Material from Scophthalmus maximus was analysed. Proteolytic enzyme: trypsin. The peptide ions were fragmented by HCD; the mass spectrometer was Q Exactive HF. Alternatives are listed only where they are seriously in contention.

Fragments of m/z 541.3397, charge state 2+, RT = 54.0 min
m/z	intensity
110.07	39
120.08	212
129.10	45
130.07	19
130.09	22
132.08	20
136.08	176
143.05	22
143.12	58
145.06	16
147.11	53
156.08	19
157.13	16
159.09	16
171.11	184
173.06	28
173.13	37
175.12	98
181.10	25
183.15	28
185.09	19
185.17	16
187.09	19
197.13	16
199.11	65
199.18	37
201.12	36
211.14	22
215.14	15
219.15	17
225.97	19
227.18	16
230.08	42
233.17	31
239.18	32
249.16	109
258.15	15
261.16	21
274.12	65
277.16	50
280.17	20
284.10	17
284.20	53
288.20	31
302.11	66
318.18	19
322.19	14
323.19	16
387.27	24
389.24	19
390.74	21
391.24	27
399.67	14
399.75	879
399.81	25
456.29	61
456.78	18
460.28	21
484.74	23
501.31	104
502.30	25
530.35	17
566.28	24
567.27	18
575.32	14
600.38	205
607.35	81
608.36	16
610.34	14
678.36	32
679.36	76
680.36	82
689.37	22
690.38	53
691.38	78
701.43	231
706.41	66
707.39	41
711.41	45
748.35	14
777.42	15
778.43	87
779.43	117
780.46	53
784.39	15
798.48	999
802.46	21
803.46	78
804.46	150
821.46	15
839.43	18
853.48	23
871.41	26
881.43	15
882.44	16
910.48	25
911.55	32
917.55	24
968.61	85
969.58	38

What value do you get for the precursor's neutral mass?
Taking the proton mass 1.00728 off the m/z and then multiplying by 2 gives 1080.665 Da.

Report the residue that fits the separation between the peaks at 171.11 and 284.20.
Gap: 113.09 | Match: leucine or isoleucine (L/I) | Residue mass: 113.08

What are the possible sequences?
{"LGLPTVNVLR": 0.99}

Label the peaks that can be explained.
175.12  y1
288.20  y2
387.27  y3
501.31  y4
600.38  y5
701.43  y6
798.48  y7
399.75  y7^2
456.29  y8^2
171.11  b2
284.20  b3
390.74  y7-H2O^2
143.12  a2
173.13  int TV-CO
181.10  int PT-H2O
183.15  int LP-CO
199.11  int PT
201.12  int TV
211.14  int LP

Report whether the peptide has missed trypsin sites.
No site was missed.

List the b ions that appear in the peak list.
b2 and b3.

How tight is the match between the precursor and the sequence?
The calculated value is m/z 541.3400, and the resulting error is -0.6 ppm.

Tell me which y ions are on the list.
y1, y2, y3, y4, y5, y6, y7 and y8.